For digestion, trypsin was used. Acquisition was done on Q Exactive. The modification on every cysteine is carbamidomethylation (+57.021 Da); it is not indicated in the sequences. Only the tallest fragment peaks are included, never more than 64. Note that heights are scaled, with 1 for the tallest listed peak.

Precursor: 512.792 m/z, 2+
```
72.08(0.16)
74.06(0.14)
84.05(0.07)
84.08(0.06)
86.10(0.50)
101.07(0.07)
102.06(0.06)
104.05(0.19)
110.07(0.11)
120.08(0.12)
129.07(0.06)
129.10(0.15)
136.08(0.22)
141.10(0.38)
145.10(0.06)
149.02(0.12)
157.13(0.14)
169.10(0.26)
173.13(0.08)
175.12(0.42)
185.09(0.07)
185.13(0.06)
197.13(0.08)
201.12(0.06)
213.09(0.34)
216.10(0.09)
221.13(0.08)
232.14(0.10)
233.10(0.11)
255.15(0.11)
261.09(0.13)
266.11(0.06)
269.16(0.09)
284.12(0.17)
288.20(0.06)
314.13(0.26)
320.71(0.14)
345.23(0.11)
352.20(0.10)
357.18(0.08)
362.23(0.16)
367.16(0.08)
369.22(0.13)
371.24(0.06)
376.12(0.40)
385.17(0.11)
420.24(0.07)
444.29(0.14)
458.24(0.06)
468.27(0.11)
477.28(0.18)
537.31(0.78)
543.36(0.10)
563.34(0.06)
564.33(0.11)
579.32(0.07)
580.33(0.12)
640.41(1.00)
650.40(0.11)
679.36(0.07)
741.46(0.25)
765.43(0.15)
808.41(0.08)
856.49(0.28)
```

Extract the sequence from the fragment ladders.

The precursor ion (m/z 512.792, charge 2+) has a neutral mass of 1023.569 Da.

The y series is read from the C-terminus and starts from water plus a proton (19.018):
y1 175.12: +156.10 = R
y2 232.14: +57.02 = G
y3 345.23: +113.09 = L/I
y4 444.29: +99.06 = V
y5 543.36: +99.07 = V
y6 640.41: +97.05 = P
y7 741.46: +101.05 = T
y8 856.49: +115.03 = D
Between the last y ion and the whole peptide (MH+): 168.09 = perhaps A + P (order unknown)

b ions in order from the N-terminus, measured from a proton (1.007):
b2 169.10: +168.09 = perhaps A + P (order unknown)
b3 284.12: +115.02 = D
b4 385.17: +101.05 = T

Reading, N- to C-terminus: {168.09}DTPVVLGR (unresolved stretches are given as masses). Any L could be I.

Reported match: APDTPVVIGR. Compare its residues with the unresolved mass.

AP accounts for the 168.09 gap (calc. 168.090).
Whole peptide: calculated 1023.571 Da, measured 1023.569.

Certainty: confident
Fragment assignments:
mz,ion
72.08,V immonium
74.06,T immonium
86.10,L/I immonium
141.10,a2
169.10,b2
175.12,y1
185.09,internal-PD-CO
197.13,internal-PV
213.09,internal-PD
232.14,y2
266.11,b3-H2O
284.12,b3
314.13,internal-PDT
320.71,y6++
345.23,y3
357.18,a4
362.23,y7-H2O++
367.16,b4-H2O
371.24,y7++
385.17,b4
444.29,y4
468.27,y9-H2O++
477.28,y9++
543.36,y5
640.41,y6
741.46,y7
856.49,y8